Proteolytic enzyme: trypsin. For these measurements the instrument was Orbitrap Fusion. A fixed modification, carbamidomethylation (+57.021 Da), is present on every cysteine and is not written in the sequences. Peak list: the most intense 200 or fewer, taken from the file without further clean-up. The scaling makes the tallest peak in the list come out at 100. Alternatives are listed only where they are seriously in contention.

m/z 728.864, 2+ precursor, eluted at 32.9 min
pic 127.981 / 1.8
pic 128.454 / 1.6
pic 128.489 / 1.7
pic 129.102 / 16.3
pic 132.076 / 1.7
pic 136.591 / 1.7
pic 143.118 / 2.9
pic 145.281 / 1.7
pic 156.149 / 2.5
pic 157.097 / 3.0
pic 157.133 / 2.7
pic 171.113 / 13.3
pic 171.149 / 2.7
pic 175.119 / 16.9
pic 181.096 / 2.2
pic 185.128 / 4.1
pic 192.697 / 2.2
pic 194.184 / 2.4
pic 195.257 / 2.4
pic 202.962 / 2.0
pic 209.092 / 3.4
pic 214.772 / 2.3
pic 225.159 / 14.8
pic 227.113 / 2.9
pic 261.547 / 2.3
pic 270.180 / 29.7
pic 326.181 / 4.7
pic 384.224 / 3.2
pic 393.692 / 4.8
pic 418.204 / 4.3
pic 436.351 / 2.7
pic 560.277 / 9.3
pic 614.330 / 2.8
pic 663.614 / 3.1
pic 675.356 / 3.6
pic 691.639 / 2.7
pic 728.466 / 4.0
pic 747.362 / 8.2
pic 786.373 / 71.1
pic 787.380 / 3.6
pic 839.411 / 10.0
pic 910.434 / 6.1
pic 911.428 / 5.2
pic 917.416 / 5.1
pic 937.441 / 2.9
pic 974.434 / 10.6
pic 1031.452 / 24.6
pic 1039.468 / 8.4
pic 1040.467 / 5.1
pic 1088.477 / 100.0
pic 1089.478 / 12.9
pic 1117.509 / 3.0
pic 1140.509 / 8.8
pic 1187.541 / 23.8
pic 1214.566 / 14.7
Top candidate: LGVVGGGMPEAAGGER [0.99]
Mods: none | Elemental formula: C60H101N19O21S | Theoretical neutral mass: 1455.7140 Da | Share of listed intensity explained: 69% | Backbone bonds with an ion: 10 of 15 | Neutral mass: 1455.713 Da
Assignments:
m/z 129.102: int GV-28
m/z 143.118: a2
m/z 157.097: int GV
m/z 171.113: b2
m/z 175.119: y1
m/z 270.180: b3
m/z 393.692: y8^2
m/z 418.204: y4
m/z 560.277: y6
m/z 786.373: y8
m/z 787.380: y8 13C
m/z 917.416: y9
m/z 974.434: y10
m/z 1031.452: y11
m/z 1088.477: y12
m/z 1089.478: y12 13C
m/z 1187.541: y13